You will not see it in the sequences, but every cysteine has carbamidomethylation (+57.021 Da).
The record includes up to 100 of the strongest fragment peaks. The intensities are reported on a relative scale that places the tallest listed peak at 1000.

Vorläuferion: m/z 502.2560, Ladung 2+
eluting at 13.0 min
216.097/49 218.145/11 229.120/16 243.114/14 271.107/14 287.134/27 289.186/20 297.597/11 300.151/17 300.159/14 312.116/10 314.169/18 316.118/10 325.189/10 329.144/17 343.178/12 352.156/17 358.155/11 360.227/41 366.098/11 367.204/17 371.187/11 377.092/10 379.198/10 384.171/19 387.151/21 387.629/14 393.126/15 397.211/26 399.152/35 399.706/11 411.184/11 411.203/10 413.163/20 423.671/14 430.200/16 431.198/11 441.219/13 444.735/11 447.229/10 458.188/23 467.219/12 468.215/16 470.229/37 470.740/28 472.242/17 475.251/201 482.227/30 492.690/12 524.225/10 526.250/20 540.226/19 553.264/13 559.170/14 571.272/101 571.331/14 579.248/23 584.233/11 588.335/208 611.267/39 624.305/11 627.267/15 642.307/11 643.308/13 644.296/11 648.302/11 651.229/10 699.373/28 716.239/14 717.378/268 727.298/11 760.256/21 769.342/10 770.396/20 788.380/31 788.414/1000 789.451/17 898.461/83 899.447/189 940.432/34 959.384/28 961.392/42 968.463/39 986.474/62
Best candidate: SQAEIDAAAK
Match probability: 0.99
Chemical formula: C41H70N12O17
Calculated mass: 1002.4982 Da
Precursor mass error: -0.7 ppm
Cleavages seen: 6 of 9
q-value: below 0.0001
Protein: Indole-3-glycerol phosphate synthase (trpC, B8GWP9)
Residues: 24-33
Species: Caulobacter vibrioides
Order not shown by the fragments: S1-Q2, A8-K10
Assigned peaks:
* 216.097 = b(2)
* 229.120 = y(5)-H2O++
* 287.134 = b(3)
* 289.186 = y(3)
* 314.169 = internal-AEI
* 329.144 = internal-QAE
* 360.227 = y(4)
* 399.152 = b(4)-NH3
* 475.251 = y(5)
* 588.335 = y(6)
* 627.267 = b(6)-NH3
* 699.373 = y(7)-H2O
* 717.378 = y(7)
* 769.342 = b(8)-NH3
* 770.396 = y(8)-H2O
* 788.414 = y(8)
* 898.461 = y(9)-H2O
* 899.447 = y(9)-NH3

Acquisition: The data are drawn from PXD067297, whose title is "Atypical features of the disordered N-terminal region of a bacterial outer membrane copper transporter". The sample was prepared from Caulobacter vibrioides NA1000. Sample conditions: strain: NA1000; medium: PYE. Protease: trypsin. Spectrometer: timsTOF Pro.